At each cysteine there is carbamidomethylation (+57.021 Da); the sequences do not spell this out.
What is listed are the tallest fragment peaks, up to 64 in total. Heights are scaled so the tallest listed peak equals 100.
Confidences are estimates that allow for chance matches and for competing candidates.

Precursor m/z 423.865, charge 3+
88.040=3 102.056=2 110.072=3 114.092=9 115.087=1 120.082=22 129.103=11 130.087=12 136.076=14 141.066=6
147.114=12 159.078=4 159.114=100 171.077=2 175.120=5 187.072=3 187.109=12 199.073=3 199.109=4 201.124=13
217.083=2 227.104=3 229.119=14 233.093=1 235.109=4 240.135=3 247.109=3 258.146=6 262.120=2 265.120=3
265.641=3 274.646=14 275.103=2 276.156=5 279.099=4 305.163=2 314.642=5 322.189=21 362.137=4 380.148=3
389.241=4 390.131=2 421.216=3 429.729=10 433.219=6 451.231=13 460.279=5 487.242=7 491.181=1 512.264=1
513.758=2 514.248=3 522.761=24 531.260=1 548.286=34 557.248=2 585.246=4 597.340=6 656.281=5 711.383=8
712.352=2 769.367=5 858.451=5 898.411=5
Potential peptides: {"VEYDTNPEFR": "very strong"}
Chemical formula: C56H80N14O20
Bonds covered: 5 of 9
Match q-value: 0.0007
Observed mass: 1268.573 Da
Stretches of unproven order: V1-E2, Y3-N6
Fragment annotation:
ion	m/z
Imm-D	88.040
Imm-E	102.056
Imm-F	120.082
Imm-Y	136.076
y1	175.120
a2	201.124
b2	229.119
y4-H2O^2	265.641
y4^2	274.646
y2-NH3	305.163
y2	322.189
int. YDT-H2O	362.137
int. YDT	380.148
y3-H2O	433.219
y3	451.231
y4-NH3	531.260
y4	548.286

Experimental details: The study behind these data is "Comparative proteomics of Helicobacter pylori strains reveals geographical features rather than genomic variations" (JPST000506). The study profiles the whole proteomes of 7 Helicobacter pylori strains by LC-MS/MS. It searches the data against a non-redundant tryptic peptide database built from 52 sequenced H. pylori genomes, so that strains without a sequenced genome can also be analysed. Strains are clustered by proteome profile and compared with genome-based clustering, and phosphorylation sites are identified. The digesting enzyme was trypsin.